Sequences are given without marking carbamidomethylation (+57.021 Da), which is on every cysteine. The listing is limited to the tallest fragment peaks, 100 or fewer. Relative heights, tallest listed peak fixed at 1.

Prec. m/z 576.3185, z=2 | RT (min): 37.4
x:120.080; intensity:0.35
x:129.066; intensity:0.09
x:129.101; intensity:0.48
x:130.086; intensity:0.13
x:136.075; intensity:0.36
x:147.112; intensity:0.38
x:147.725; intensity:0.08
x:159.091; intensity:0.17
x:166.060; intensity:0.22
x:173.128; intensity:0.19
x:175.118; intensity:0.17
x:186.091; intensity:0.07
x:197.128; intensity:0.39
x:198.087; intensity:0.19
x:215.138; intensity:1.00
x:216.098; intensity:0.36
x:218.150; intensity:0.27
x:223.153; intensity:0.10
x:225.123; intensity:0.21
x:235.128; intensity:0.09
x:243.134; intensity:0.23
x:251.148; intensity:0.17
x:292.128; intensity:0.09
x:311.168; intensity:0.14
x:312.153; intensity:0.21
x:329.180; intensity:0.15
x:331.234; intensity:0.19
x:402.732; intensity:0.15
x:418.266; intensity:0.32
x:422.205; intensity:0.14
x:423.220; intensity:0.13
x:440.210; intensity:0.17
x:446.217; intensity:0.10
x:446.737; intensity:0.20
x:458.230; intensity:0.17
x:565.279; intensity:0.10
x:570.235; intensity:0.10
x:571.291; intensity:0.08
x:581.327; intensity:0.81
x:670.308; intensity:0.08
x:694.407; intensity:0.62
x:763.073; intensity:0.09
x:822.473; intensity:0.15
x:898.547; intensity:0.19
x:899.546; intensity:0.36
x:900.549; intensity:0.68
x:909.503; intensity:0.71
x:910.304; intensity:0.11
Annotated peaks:
y(1) +K 147.112
y(2) +A 218.150
y(3) +I 331.234
y(4) +S 418.266
y(5) +Y 581.327
y(6) +I 694.407
y(7) +Q 822.473
y(8) +S 909.503
b(2) +EL 243.134
b(4) +SQ 458.230
y(1)-H2O 129.101
y(1)-NH3 130.086
y(7)-H2O 2+ 402.732
y(8)-NH3 2+ 446.737
b(2)-H2O 225.123
b(3)-H2O 312.153
b(4)-H2O 440.210
a(2) 215.138
int(SQ-H2O) 198.087
int(SQ) 216.098
int(LSQ-H2O) 311.168
int(LSQ) 329.180
imm(Y) 136.075
Peptide: ELSQIYSIAK (almost certain)
Molecular formula: C52H86N12O17 | Share of listed intensity explained: 64% | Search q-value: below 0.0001 | Protein match: X-linked retinitis pigmentosa GTPase regulator homolog (glo-4, Q5DX34) | Residues: 468-477 | Protein's organism: Caenorhabditis elegans | Observed mass: 1150.622 Da | Order not fixed by the main ion series: E1-L2

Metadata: Species: Caenorhabditis elegans. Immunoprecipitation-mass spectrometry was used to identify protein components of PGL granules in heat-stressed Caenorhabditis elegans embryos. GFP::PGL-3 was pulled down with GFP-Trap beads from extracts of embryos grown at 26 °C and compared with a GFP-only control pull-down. Digest: trypsin. Fragmentation by HCD; spectra measured on Orbitrap Exploris 480.